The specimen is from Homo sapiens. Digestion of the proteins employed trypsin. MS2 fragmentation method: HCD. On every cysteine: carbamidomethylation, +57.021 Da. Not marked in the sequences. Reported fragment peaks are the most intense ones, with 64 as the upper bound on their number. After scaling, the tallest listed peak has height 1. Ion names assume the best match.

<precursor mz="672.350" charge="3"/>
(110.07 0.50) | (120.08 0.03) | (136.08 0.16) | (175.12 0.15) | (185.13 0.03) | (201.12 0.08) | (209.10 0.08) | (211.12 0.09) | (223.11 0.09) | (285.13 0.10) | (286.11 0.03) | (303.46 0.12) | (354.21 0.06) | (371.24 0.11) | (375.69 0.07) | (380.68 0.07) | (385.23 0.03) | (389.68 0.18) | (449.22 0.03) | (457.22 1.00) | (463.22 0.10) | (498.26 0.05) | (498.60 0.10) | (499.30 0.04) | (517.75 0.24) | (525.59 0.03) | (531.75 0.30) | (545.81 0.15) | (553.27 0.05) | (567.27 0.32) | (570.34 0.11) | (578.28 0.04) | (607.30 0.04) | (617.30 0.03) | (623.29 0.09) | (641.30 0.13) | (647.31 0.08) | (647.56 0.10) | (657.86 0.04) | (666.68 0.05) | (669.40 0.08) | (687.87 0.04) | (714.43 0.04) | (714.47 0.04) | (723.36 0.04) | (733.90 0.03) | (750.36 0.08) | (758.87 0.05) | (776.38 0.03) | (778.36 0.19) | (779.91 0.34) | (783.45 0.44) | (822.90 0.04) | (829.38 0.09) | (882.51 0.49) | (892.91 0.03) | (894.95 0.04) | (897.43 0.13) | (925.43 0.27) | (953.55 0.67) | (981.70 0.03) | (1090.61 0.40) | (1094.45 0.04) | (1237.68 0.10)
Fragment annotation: 175.12 = y1+ +R; 371.24 = y3+ +PV; 499.30 = y4+ +Q; 570.34 = y5+ +A; 669.40 = y6+ +V; 783.45 = y7+ +N; 882.51 = y8+ +V; 953.55 = y9+ +A; 1090.61 = y10+ +H; 545.81 = y10++; 1237.68 = y11+ +F; 687.87 = y12++ +H; 779.91 = y14++ +PS; 457.22 = b5+; 641.30 = b7+ +PS; 778.36 = b8+ +H; 389.68 = b8++; 925.43 = b9+ +F; 463.22 = b9++; 531.75 = b10++ +H; 567.27 = b11++ +A; 723.36 = b14++ +VNV; 758.87 = b15++ +A; 822.90 = b16++ +Q; 354.21 = y3-NH3+; 211.12 = b2-NH3+; 623.29 = b7-H2O+; 380.68 = b8-H2O++; 750.36 = b15-NH3++; 897.43 = a9+; 666.68 = precursor-NH3+++; 209.10 = int. HA; 285.13 = int. HF; 110.07 = H immonium; 120.08 = F immonium
Match: ARGGDPSHFHAVNVAQPVR
Probability: 99%
Molecular formula: C87H135N31O25
Intensity explained: 79%
Cleavages seen: 12 of 18
Observed mass: 2014.028 Da